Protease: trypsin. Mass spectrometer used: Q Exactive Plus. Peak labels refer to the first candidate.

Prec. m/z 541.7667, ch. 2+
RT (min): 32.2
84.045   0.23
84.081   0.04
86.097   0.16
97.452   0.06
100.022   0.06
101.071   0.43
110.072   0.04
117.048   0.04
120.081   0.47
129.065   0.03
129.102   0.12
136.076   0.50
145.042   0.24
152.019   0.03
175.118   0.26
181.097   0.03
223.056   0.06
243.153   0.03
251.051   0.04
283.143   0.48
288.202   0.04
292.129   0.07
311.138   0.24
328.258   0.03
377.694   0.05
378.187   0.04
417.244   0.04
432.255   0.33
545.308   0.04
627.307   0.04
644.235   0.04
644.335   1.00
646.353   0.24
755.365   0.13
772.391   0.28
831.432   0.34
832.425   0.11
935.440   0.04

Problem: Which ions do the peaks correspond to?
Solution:
175.118 → y1
432.255 → y3
644.335 → y5
772.391 → y6
311.138 → b2
627.307 → y5-NH3
755.365 → y6-NH3
377.694 → y6-H2O++
378.187 → y6-NH3++
283.143 → a2
292.129 → int YQ
84.045 → immonium E-H2O
84.081 → immonium K-NH3
101.071 → immonium Q
120.081 → immonium F
136.076 → immonium Y

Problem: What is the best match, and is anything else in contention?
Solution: FYQPDKER
Estimated probability: 0.99

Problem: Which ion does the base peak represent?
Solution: m/z 644.335: y5, the last 5 residues (PDKER), charge 1+.

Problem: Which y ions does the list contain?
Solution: y1, y3, y5 and y6.